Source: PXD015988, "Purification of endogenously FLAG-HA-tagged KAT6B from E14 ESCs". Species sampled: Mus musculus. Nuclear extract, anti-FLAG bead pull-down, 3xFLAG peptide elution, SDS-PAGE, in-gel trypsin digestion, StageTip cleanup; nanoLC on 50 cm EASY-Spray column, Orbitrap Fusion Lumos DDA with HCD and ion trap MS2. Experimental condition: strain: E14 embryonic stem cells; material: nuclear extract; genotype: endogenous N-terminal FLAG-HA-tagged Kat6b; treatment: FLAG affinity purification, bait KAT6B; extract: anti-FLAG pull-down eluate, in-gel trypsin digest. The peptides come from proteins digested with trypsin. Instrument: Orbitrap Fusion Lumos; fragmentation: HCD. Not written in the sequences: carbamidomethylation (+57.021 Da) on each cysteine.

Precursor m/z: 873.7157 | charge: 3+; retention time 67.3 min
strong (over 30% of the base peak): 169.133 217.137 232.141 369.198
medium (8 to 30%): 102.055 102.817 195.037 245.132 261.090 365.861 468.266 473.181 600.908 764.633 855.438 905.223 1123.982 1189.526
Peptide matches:
  IMEETSGIEEEEEEENTTAVHGR	60%
Neutral mass: 2618.125 Da
Assignments: 102.055 -> imm. E, 217.137 -> a2, 232.141 -> y2, 245.132 -> b2, 261.090 -> int ME, 369.198 -> y3, 468.266 -> y4, 855.438 -> y8